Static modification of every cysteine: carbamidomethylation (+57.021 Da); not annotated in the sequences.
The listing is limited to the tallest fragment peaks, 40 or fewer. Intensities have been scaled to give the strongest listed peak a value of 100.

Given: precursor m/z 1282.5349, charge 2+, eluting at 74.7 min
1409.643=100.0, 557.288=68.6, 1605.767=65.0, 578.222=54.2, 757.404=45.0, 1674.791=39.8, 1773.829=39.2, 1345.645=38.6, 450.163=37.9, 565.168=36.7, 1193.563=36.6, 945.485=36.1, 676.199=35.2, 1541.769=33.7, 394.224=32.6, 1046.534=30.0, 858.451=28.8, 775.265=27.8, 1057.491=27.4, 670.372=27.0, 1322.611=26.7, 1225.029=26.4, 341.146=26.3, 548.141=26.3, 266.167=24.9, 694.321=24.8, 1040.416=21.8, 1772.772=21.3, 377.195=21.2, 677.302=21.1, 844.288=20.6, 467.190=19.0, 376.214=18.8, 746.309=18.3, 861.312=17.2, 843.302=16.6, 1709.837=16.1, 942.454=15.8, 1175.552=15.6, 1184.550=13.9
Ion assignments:
- y2 +DK[Label:2H(4)], 266.167
- y3 +Q, 394.224
- y4 +Y, 557.288
- y5 +L, 670.372
- y6 +S, 757.404
- y7 +T, 858.451
- y8 +S, 945.485
- y9 +T, 1046.534
- y10 +M[Oxidation], 1193.563
- y11 +E, 1322.611
- y12 +S, 1409.643
- y14 +PV, 1605.767
- y15 +S[Phospho], 1772.772
- b5, 565.168
- y3-H2O, 376.214
- y3-NH3, 377.195
- y10-H2O, 1175.552
- y12-CH4SO, 1345.645
- y14-CH4SO, 1541.769
- y15-H3PO4, 1674.791
- y19-H3PO4++, 1057.491
- b5-H3PO4, 467.190
- b5-NH3, 548.141
- b6-NH3, 676.199
- b7-H3PO4, 694.321
- b7-NH3, 775.265
- b8-H3PO4, 861.312
- PDQ internal, 341.146
Candidates:
1. QGS[Phospho]PDQVS[Phospho]PVSEM[Oxidation]TSTSLYQDK[Label:2H(4)] 0.99
Modified residues: phosphorylation on S3, phosphorylation on S8, oxidation on M13 and a SILAC label on K22
Theoretical neutral mass: 2563.0376 Da
Precursor mass error: +6.9 ppm
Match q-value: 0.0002

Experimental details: Organism(s): Homo sapiens. Experimental condition: strain: Jurkat (CD22BBz CAR clone) co-incubated with NALM6; material: cells; time: 15 min co-incubation; extract: phosphopeptides (TiO2 and Fe-NTA enrichment); fraction: high pH fraction 11. Peptides were generated by digestion with trypsin. Spectra were recorded on Q Exactive HF-X using HCD fragmentation.